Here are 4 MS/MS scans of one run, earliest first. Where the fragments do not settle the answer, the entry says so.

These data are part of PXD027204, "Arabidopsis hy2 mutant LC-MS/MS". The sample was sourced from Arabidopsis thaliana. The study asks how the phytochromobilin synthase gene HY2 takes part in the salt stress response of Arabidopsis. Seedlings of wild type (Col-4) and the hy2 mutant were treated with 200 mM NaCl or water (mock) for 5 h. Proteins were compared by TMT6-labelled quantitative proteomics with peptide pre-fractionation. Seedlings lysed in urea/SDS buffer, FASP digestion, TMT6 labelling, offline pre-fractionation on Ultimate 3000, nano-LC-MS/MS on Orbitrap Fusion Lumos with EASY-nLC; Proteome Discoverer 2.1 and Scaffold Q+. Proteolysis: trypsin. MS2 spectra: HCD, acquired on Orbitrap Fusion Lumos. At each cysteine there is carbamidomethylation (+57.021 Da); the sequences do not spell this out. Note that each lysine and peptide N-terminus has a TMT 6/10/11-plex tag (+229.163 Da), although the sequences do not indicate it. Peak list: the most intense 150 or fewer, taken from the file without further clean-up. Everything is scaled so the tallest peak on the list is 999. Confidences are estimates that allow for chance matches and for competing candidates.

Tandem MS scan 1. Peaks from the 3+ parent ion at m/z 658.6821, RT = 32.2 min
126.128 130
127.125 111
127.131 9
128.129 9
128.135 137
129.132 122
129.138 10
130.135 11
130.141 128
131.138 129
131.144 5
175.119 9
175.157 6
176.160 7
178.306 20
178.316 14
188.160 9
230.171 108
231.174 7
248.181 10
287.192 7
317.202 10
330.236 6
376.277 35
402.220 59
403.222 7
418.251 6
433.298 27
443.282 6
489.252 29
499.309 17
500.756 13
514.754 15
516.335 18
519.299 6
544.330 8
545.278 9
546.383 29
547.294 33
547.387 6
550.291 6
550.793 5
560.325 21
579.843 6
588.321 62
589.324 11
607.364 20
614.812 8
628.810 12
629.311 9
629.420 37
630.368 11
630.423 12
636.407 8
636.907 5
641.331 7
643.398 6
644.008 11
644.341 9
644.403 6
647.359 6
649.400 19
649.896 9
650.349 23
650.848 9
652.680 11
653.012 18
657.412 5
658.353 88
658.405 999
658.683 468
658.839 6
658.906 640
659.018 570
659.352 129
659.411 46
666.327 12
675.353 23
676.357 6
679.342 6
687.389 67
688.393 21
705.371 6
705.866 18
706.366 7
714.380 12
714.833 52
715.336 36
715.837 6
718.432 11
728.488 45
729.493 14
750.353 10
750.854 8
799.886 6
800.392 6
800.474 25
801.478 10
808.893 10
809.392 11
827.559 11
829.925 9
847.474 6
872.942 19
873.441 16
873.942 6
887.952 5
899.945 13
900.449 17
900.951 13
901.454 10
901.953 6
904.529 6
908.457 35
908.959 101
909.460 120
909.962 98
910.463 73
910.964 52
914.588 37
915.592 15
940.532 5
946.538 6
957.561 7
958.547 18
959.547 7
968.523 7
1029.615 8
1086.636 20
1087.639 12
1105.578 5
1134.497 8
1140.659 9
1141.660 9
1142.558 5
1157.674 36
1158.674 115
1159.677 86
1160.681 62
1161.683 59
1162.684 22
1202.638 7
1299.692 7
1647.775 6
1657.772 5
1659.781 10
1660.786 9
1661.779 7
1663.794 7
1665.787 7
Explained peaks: none
Likeliest peptide: none found

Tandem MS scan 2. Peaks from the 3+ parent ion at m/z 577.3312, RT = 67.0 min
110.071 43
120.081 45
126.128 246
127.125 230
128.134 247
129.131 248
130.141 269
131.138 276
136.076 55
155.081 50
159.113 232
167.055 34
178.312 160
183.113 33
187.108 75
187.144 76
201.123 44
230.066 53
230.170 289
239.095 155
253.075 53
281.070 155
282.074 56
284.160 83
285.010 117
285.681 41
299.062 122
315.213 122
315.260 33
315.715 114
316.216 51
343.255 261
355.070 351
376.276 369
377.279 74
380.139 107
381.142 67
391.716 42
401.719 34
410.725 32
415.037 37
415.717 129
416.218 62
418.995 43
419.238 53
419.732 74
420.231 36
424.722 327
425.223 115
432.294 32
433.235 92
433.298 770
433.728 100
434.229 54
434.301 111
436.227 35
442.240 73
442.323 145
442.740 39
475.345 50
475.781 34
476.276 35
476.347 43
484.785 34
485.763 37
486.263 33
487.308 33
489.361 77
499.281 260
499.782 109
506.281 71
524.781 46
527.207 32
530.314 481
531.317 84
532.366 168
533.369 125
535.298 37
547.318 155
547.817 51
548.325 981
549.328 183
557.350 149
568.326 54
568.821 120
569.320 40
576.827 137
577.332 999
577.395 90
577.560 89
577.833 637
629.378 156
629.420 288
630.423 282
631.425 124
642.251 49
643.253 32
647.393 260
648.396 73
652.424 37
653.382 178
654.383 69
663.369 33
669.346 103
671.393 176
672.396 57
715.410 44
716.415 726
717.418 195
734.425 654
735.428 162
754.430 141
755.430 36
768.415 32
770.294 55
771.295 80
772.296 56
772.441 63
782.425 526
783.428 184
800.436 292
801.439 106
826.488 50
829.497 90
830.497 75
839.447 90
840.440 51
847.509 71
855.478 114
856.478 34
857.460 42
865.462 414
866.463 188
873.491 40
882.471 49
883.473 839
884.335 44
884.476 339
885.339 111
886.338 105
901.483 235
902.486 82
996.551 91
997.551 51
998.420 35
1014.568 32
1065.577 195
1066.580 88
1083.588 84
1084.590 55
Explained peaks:
376.276 y1
433.298 y2
548.325 y3
647.393 y4
734.425 y5
847.509 y6
343.255 b1
442.323 b2
557.350 b3
671.393 b4
782.425 b5
883.473 b6
996.551 b7
1083.588 b8
530.314 y3-H2O
629.378 y4-H2O
716.415 y5-H2O
829.497 y6-H2O
653.382 b4-H2O
865.462 b6-H2O
1065.577 b8-H2O
315.260 a1
754.430 a5
855.478 a6
577.332 precursor^3+
159.113 int. SV-CO
183.113 int. IS-H2O
187.108 int. SV
201.123 int. IS
230.170 tag ion
126.128 reporter
127.125 reporter
128.134 reporter
129.131 reporter
130.141 reporter
131.138 reporter
377.279 y1 13C
434.301 y2 13C
531.317 y3-H2O 13C
549.328 y3 13C
648.396 y4 13C
654.383 b4-H2O 13C
672.396 b4 13C
717.418 y5-H2O 13C
735.428 y5 13C
755.430 a5 13C
783.428 b5 13C
830.497 y6-H2O 13C
856.478 a6 13C
866.463 b6-H2O 13C
884.476 b6 13C
997.551 b7 13C
1066.580 b8-H2O 13C
1084.590 b8 13C
Likeliest peptide: IVDNE(-h2o)TISVDGK
Probability: 0.75
Could also be: IVDNET(-h2o)ISVDGK, 0.10
Too few site-determining ions to place the modification firmly.

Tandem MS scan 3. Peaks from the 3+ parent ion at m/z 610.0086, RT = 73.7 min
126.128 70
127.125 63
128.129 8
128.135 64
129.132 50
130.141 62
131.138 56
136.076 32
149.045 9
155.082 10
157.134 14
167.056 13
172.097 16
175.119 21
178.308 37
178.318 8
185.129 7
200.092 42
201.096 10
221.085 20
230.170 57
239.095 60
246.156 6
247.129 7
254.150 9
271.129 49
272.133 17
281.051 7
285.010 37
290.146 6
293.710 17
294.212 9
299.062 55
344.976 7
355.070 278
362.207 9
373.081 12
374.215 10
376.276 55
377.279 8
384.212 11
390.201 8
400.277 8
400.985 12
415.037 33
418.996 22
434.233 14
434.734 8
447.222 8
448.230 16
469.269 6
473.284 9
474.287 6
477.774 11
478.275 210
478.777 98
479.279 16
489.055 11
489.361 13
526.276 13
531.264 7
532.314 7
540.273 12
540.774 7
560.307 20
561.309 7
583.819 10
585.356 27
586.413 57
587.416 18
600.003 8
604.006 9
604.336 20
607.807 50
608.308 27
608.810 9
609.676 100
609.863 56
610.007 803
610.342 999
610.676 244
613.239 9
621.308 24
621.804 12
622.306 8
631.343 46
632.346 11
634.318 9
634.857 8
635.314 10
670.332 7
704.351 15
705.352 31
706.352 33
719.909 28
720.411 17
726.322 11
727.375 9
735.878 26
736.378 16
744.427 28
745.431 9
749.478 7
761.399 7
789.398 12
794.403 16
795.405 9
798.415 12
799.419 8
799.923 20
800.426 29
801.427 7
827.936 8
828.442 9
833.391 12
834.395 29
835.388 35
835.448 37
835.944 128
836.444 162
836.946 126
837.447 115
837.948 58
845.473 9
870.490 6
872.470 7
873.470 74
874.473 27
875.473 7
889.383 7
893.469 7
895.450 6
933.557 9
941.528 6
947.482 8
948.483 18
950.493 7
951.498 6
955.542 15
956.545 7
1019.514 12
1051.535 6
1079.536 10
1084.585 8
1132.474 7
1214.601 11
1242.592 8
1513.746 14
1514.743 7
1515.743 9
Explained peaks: none
Likeliest peptide: no peptide assigned

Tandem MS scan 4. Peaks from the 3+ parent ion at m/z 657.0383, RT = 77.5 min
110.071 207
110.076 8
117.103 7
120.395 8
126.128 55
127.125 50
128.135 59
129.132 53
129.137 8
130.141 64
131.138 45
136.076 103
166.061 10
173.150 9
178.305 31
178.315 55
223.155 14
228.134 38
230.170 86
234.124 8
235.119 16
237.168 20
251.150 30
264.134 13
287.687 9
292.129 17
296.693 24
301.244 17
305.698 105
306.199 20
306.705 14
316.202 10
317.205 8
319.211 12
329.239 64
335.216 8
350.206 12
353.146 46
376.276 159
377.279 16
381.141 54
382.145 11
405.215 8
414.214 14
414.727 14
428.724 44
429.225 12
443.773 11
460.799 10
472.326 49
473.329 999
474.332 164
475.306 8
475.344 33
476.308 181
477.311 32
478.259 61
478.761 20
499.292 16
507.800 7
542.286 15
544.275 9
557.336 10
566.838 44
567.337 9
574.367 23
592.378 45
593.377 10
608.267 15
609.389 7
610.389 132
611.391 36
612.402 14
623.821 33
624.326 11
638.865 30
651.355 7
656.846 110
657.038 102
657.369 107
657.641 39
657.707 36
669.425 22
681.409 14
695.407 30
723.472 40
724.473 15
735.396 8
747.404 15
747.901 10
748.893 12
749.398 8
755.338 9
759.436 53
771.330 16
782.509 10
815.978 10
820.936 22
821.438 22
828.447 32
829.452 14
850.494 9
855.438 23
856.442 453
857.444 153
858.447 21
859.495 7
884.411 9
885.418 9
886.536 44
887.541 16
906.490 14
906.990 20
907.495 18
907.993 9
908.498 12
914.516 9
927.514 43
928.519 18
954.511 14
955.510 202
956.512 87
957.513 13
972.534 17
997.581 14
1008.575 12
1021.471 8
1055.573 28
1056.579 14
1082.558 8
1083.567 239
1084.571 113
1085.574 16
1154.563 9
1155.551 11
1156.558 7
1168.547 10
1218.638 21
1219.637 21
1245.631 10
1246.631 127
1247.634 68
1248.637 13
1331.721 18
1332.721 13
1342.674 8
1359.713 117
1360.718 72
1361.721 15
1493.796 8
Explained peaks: none
Likeliest peptide: none found